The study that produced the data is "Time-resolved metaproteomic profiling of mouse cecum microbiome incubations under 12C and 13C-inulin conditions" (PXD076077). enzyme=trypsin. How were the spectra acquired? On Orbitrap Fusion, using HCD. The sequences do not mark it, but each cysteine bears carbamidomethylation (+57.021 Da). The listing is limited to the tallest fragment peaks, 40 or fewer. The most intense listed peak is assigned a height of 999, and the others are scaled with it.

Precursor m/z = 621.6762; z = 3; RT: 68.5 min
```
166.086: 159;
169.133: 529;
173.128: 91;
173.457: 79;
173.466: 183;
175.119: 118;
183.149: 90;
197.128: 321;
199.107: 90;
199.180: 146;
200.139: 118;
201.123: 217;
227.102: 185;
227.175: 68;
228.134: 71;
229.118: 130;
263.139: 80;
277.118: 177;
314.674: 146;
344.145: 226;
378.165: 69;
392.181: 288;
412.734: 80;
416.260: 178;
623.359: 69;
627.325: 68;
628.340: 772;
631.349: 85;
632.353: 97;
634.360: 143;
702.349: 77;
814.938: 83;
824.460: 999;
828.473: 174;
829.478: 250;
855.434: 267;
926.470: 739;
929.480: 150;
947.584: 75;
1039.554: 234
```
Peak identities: 169.133 internal PV-CO, 175.119 y1+, 197.128 internal PV, 201.123 internal LD-CO, 229.118 internal LD, 314.674 y5++, 412.734 y7++, 416.260 y3+, 627.325 b6+, 628.340 y5+, 824.460 y7+, 855.434 b8+, 926.470 b9+, 1039.554 b10+
Interpretation: ALTHGFLDAIPVPDIQR
Certainty: 90%
Modifications: none
Monoisotopic mass: 1862.0050 Da
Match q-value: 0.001